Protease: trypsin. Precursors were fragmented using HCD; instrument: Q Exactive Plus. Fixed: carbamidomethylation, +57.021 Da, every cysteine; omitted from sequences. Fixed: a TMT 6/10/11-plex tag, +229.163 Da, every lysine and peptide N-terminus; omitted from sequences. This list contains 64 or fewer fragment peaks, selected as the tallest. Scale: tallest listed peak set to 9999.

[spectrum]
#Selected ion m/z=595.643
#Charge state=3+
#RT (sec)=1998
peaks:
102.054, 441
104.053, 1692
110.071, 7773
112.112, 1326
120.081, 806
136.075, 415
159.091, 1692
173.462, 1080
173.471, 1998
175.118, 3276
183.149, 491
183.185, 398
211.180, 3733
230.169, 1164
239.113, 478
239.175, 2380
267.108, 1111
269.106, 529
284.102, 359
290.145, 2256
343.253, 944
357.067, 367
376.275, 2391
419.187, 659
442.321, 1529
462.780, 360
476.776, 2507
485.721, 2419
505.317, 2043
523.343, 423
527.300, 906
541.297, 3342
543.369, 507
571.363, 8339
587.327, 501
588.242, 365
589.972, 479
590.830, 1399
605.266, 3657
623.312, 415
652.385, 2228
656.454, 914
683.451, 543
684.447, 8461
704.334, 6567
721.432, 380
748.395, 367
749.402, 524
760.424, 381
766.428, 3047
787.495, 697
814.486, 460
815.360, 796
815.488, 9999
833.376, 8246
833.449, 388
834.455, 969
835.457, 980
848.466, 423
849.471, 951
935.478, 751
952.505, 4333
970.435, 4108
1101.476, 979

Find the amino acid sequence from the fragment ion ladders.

Precursor m/z 595.643 at 3+ works out to 1783.907 Da neutral mass.

Here is the y series, read from the C-terminus and starting from water plus a proton (19.018):
y1 175.118: +156.100 = R
y2 290.145: +115.027 = D
y3 419.187: +129.042 = E
y4 605.266: +186.079 = W
y5 704.334: +99.068 = V
y6 833.376: +129.042 = E
y7 970.435: +137.059 = H
y8 1101.476: +131.041 = M
End of the y ladder to MH+: 683.44 = a gap (residues unknown)

The b-ion series, read from the N-terminus, with a start of 1.007 (one proton):
b1 343.253: +342.246 = L/I with the terminal +229.16
b2 442.321: +99.068 = V
b3 571.363: +129.042 = E
b4 684.447: +113.084 = L/I
b5 815.488: +131.041 = M

The matched peptide reads LVEIMHEVWEDR and has a calculated mass of 1783.913 Da. The ladders do not distinguish L from I.

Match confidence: confident, 99%
Explained peaks: 815.488: b5+, 684.447: b4+, 571.363: b3+, 833.376: y6+, 110.071: immonium H, 704.334: y5+, 970.435: y7+, 605.266: y4+, 541.297: b7++, 175.118: y1+, 476.776: b6++, 485.721: y7++, 290.145: y2+, 104.053: immonium M, 159.091: immonium W, 442.321: b2+, 590.830: b8++, 230.169: whole tag, 267.108: HE internal, 1101.476: y8+, 343.253: b1+, 656.454: a4+, 815.360: y6-H2O+, 787.495: a5+, 419.187: y3+, 269.106: MH internal, 543.369: a3+, 589.972: p-NH3+++, 239.113: HE-CO internal, 102.054: immonium E, 748.395: b10++, 588.242: y4-NH3+